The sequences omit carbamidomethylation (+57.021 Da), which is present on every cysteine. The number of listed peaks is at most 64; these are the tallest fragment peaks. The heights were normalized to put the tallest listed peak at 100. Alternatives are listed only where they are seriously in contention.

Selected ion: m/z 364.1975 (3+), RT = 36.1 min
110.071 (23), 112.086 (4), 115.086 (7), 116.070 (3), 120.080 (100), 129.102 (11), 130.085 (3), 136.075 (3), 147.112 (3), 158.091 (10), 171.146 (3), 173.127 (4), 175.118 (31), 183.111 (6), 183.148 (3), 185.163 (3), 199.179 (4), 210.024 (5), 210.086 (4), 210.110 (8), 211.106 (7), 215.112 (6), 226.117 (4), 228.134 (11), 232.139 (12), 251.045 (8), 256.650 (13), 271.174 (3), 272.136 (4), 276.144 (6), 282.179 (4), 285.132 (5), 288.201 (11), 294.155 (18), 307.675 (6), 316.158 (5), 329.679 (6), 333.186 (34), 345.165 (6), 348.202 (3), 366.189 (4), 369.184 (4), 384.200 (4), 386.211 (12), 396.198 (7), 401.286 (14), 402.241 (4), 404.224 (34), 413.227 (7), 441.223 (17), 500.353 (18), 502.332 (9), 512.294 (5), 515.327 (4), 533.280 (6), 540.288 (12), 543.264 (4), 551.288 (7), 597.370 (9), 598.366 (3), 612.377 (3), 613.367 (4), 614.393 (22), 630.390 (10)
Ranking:
- GVHFVFATGR, secure
Chemical formula: C51H75N15O12; Error: -1.2 ppm; Intensity explained: 58%; Cleavages seen: 7 of 9; Precursor neutral mass: 1089.571 Da; Residues whose order the peaks leave open: G1-H3
Ions assigned: [(110.071, "imm. H"), (112.086, "imm. R-NH3"), (120.080, "imm. F"), (129.102, "a(2)"), (158.091, "y(1)-NH3"), (175.118, "y(1)"), (215.112, "y(2)-NH3"), (232.139, "y(2)"), (276.144, "b(3)-H2O"), (285.132, "internal HF"), (294.155, "b(3)"), (316.158, "y(3)-NH3"), (333.186, "y(3)"), (384.200, "internal VHF"), (386.211, "y(4)-H2O"), (404.224, "y(4)"), (413.227, "a(4)"), (441.223, "b(4)"), (512.294, "a(5)"), (533.280, "y(5)-H2O"), (540.288, "b(5)"), (551.288, "y(5)")]

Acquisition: The protein sample was treated with trypsin for digestion. Data acquired on Q Exactive HF-X.